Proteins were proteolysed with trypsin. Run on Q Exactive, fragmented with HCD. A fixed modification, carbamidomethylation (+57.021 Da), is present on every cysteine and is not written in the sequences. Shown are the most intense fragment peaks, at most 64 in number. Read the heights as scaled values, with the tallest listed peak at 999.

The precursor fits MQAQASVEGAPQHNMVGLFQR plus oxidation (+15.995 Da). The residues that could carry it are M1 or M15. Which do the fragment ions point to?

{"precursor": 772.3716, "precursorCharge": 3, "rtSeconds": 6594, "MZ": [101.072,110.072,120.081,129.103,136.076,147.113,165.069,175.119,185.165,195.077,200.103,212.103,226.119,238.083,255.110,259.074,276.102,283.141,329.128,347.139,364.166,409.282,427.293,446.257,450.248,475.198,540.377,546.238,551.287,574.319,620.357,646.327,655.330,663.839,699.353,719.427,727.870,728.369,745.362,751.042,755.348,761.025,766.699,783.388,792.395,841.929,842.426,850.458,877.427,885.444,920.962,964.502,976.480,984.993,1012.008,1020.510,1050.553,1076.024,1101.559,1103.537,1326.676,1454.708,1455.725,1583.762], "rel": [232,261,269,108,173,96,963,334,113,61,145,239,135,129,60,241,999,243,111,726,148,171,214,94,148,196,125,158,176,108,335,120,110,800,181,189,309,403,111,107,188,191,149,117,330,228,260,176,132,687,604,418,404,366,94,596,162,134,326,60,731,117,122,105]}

On the basis of b2 at 276.102, y11(2+) at 663.839 and y11 at 1326.676, the site that fits is M1, not M15. The modified site is M1, giving M[+15.9949]QAQASVEGAPQHNMVGLFQR.

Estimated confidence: very strong
Peak labels: 175.12 y1; 450.25 y3; 620.36 y5; 719.43 y6; 850.46 y7; 964.50 y8; 1101.56 y9; 551.29 y9(2+); 1326.68 y11; 663.84 y11(2+); 699.35 y12(2+); 727.87 y13(2+); 1583.76 y14; 792.40 y14(2+); 841.93 y15(2+); 885.44 y16(2+); 920.96 y17(2+); 984.99 y18(2+); 1020.51 y19(2+); 276.10 b2; 347.14 b3; 475.20 b4; 546.24 b5; 655.33 y11-17(2+); 783.39 y14-18(2+); 976.48 y18-17(2+); 1012.01 y19-17(2+); 1076.02 y20-17(2+); 212.10 b2-64; 259.07 b2-17; 283.14 b3-64; 329.13 b3-18; 751.04 precursor-64(3+); 766.70 precursor-17(3+); 200.10 int. QA; 226.12 int. PQ; 101.07 immonium Q; 110.07 immonium H; 120.08 immonium F; 728.37 y13(2+) iso1; 842.43 y15(2+) iso1